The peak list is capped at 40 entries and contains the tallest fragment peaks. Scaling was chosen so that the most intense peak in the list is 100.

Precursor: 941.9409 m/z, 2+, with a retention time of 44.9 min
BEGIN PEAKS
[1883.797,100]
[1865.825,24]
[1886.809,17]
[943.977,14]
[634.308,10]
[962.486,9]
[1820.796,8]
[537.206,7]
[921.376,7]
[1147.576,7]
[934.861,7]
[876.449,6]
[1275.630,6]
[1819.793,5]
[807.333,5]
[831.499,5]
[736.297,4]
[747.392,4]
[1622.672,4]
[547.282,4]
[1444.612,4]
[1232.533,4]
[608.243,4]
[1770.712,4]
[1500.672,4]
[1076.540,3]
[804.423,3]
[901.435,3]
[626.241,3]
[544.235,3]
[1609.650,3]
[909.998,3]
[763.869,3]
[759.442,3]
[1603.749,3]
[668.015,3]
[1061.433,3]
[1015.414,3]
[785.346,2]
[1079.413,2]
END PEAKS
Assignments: y5 (547.282); y6 (634.308); y7 (747.392); y8 (804.423); y10 (962.486); y11 (1076.540); y12 (1147.576); y13 (1275.630); b4 (537.206); b5 (608.243); b6 (736.297); b7 (807.333); b8 (921.376); b10-18 (1061.433); b12-17 (1232.533)
Ranking:
#1 M(ox)LEM(ox)AQANSAGISDAVSR, probability 0.99
Chemical formula: C74H127N23O30S2
Error: +5.9 ppm
Matched intensity: 26%
Bond coverage: 9 of 17
Protein: Golgin subfamily A member 4 (GOLGA4, Q13439)
Residues: 1003-1020
Observed mass: 1881.867 Da
Order taken from the database: M1-M4, S9-A10, D14-R18

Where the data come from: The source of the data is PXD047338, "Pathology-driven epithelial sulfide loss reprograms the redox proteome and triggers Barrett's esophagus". Sampled organism(s): Homo sapiens. Conditions of this sample: material: esophageal biopsy. Protease: trypsin. Analysis was carried out on timsTOF Pro 2.